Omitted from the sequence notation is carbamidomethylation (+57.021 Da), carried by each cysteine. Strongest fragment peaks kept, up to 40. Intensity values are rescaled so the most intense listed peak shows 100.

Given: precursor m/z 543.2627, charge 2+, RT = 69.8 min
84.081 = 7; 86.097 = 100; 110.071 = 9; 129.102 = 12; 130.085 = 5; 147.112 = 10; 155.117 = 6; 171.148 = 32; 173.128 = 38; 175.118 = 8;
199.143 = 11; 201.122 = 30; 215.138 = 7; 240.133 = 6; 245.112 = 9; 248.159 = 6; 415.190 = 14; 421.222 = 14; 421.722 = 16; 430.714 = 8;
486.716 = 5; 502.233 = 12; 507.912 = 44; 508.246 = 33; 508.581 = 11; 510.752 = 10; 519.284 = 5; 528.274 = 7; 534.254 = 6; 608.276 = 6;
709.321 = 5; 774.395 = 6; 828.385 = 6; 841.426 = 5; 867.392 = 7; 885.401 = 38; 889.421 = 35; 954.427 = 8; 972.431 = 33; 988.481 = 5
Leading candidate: LSGGDQLHTGT
Confidence: very high, 99%
Chemical formula: C44H72N14O18
Monoisotopic mass: 1084.5149 Da
Precursor error: -3.7 ppm
Bond coverage: 5 of 10
Peptide ends: one end was not made by the enzyme
Marked peaks:
imm L/I 86.097
imm H 110.071
a2+ 173.128
b2+ 201.122
b3-H2O+ 240.133
y4+ 415.190
y10++ 486.716
y5+ 528.274
precursor-H2O++ 534.254
y8+ 828.385
y9-H2O+ 867.392
y9+ 885.401
y10-H2O+ 954.427
y10+ 972.431

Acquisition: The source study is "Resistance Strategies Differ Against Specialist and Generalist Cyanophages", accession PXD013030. Recorded for this sample: organism: Synechococcus; treatment: cyanophage infection. The proteins had been digested by trypsin. Acquisition: HCD on Q Exactive.